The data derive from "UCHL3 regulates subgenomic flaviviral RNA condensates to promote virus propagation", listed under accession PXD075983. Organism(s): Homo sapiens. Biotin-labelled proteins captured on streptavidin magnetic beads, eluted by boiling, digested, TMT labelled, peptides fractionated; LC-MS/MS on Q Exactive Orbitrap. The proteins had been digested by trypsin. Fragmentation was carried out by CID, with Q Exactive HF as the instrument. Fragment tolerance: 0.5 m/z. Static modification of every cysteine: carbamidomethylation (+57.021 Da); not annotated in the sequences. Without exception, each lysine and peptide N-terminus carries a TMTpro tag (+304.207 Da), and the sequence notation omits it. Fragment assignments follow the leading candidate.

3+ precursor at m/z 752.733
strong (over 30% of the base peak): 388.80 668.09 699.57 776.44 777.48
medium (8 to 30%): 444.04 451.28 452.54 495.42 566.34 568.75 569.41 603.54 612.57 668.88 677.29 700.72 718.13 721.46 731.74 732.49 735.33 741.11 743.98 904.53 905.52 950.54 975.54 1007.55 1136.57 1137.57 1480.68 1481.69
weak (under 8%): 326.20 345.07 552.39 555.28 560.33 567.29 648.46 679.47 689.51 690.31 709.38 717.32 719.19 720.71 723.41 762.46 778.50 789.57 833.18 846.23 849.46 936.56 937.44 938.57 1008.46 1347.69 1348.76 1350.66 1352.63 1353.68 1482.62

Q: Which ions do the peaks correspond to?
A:
451.28 → y1
566.34 → y2
679.47 → y3
776.44 → y4
388.80 → y4²⁺
904.53 → y5
648.46 → b3
762.46 → b4
849.46 → b5
936.56 → b6
1007.55 → b7
1136.57 → b8
568.75 → b8²⁺
612.57 → b9²⁺
1352.63 → b10
677.29 → b10²⁺
1480.68 → b11
741.11 → b11²⁺
789.57 → b12²⁺
495.42 → b7-H2O²⁺
603.54 → b9-H2O²⁺
668.09 → b10-H2O²⁺
567.29 → y2 isotope
777.48 → y4 isotope
905.52 → y5 isotope
1008.46 → b7 isotope
1137.57 → b8 isotope
1353.68 → b10 isotope
1481.69 → b11 isotope

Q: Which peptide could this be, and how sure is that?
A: TELNSSAESEQPLDK
Estimated probability: 99%

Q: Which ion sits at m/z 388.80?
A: m/z 388.80 is assigned as y4²⁺, that is, the last 4 residues (PLDK), charge 2+.

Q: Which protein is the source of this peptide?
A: PAX3- and PAX7-binding protein 1 (PAXBP1, Q9Y5B6), residues 150 to 164.

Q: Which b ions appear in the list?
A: b3, b4, b5, b6, b7, b8, b9, b10, b11 and b12.